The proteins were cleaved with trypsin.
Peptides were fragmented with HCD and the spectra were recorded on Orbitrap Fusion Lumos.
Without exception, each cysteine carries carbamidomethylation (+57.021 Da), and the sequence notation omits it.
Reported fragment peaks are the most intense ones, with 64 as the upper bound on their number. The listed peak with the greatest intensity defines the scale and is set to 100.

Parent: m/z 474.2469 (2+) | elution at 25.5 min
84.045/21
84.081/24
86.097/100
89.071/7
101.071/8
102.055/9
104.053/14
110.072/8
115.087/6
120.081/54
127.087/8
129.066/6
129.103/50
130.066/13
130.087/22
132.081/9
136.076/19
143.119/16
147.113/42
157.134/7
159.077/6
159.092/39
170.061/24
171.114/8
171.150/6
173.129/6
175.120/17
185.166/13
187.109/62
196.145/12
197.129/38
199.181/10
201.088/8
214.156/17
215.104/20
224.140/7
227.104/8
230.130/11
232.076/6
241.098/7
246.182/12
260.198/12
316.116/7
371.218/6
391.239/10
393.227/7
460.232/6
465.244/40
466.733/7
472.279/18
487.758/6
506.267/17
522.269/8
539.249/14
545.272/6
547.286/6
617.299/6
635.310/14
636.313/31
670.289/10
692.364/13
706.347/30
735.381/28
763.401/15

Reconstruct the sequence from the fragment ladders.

The precursor has m/z 474.2469 and charge 2+, which gives a neutral mass of 946.479 Da.

The y ions, taken from the C-terminus, build up from water plus a proton (19.018):
y1 147.113: +128.095 = K
y2 260.198: +113.085 = L/I
y3 391.239: +131.041 = M
y4 506.267: +115.028 = D
y5 635.310: +129.043 = E
y6 706.347: +71.037 = A
Delta (MH+ - last y): 241.14 = a gap, perhaps L/I + Q

That gives [241.14]AEDMLK; these steps do not settle the rest. L is written for L/I.

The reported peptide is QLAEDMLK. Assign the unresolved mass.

241.14 Da is QL, whose residues add up to 241.143.
Whole peptide: calculated 946.479 Da, measured 946.479.

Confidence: 99%
Identified fragments:
- 147.113: y1
- 260.198: y2
- 391.239: y3
- 506.267: y4
- 635.310: y5
- 706.347: y6
- 129.103: y1-H2O
- 130.087: y1-NH3
- 617.299: y5-H2O
- 224.140: b2-H2O
- 539.249: b5-H2O
- 670.289: b6-H2O
- 101.071: a1
- 214.156: a2
- 465.244: p-H2O^2
- 316.116: internal AED
- 84.045: E-H2O immonium
- 84.081: K-NH3 immonium
- 86.097: L/I immonium
- 102.055: E immonium
- 104.053: M immonium